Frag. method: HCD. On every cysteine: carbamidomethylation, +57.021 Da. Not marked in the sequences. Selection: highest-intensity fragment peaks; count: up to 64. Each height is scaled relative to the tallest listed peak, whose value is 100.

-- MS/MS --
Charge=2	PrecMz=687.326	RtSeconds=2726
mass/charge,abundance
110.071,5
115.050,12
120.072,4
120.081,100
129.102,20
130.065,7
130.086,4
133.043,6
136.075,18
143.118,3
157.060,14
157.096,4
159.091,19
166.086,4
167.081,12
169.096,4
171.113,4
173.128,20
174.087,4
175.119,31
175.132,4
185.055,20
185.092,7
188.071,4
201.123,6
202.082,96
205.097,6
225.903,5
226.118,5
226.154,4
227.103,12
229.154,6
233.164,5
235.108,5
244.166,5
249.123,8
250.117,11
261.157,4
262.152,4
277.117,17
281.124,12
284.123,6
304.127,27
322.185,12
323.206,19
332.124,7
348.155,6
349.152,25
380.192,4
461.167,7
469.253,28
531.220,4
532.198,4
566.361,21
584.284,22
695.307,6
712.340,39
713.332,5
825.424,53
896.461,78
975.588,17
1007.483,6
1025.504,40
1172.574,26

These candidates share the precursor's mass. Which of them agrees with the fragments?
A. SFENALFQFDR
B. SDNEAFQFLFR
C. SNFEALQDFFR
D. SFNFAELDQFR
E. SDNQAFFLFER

Choose C, SNFEALQDFFR.

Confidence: confident, 99%
Explained peaks: 120.081 [immonium F], 174.087 [a(2)], 175.119 [y(1)], 185.055 [b(2)-NH3], 202.082 [b(2)], 249.123 [internal FE-CO], 277.117 [internal FE], 322.185 [y(2)], 332.124 [b(3)-NH3], 348.155 [internal FEA], 349.152 [b(3)], 461.167 [b(4)-NH3], 469.253 [y(3)], 531.220 [b(5)-H2O], 532.198 [b(5)-NH3], 584.284 [y(4)], 695.307 [y(5)-NH3], 712.340 [y(5)], 825.424 [y(6)], 896.461 [y(7)], 1025.504 [y(8)], 1172.574 [y(9)]